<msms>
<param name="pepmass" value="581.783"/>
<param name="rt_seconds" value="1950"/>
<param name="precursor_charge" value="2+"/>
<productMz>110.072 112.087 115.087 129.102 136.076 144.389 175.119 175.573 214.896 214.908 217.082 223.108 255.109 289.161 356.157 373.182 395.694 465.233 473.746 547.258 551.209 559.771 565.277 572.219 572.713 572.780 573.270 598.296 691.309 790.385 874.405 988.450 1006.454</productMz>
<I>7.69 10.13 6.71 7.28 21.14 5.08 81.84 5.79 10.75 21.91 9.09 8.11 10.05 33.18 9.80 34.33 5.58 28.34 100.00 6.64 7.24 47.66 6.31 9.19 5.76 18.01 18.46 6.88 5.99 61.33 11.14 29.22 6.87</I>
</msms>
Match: TDRPQFQ(+0.98)NR [probable]
Formula: C48H75N17O17; Monoisotopic mass: 1161.5527 Da; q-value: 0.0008; Source protein: Heterogeneous nuclear ribonucleoprotein U-like protein 1 (Hnrnpul1, Q8VDM6); Protein positions: 164-172; Precursor neutral mass: 1161.551 Da; Residues the ladder does not order: T1-D2, P4-Q5, F6-Q7
Fragment annotation: [(112.087, "Imm-R-NH3"), (175.119, "y1"), (217.082, "b2"), (289.161, "y2"), (356.157, "b3-NH3"), (373.182, "b3"), (395.694, "y6 2+"), (465.233, "y7-NH3 2+"), (473.746, "y7 2+"), (547.258, "y4-H2O"), (565.277, "y4"), (572.780, "parent-H2O 2+"), (573.270, "parent-NH3 2+"), (598.296, "b5"), (790.385, "y6"), (874.405, "b7"), (988.450, "b8")]

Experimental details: Sampled organism(s): Mus musculus. The study seeks RNA-binding proteins that prefer m6A-modified RNA, using a biotinylated RNA bait from a known m6A site in the Dlg4 (PSD-95) mRNA 3'-UTR. Lysates of a mouse hippocampal cell line were pulled down with m6A-RNA, unmodified A-RNA or no RNA, and the eluates were compared by proteomics. The sample: strain: mHippoE-2; material: hippocampal cell line lysate; extract: RNA pulldown, streptavidin-agarose, biotin elution. Cleaved with trypsin. Instrument used: Q Exactive HF.